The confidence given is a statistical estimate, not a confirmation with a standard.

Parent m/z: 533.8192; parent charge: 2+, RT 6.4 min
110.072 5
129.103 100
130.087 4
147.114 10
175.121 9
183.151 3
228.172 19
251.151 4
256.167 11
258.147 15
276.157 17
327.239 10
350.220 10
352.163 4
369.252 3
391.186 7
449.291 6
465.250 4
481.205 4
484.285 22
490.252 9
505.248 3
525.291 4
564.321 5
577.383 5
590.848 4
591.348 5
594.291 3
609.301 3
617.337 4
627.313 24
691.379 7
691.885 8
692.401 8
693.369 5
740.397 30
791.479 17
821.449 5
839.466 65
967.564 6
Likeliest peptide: VKVIHVDEK - near certain, 99%
Mods: none
Molecular formula: C48H83N13O14
Explained intensity: 83%
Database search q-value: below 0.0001
Protein's organism: Acididesulfobacillus acetoxydans
Residues the ladder does not order: none
Assignments: 110.072 [imm H], 129.103 [y1-H2O], 130.087 [y1-NH3], 147.114 [y1], 228.172 [b2], 251.151 [int(IH)], 258.147 [y2-H2O], 276.157 [y2], 327.239 [b3], 350.220 [int(VIH)], 352.163 [int(HVD)], 391.186 [y3], 449.291 [int(VIHV)], 465.250 [int(IHVD)], 481.205 [int(HVDE)], 484.285 [y8++], 490.252 [y4], 577.383 [b5], 609.301 [y5-H2O], 627.313 [y5], 740.397 [y6], 791.479 [b7], 821.449 [y7-H2O], 839.466 [y7], 967.564 [y8]

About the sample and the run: organism=Acididesulfobacillus acetoxydans. Enzyme: trypsin. MS2 spectra: HCD, acquired on Orbitrap Exploris 480.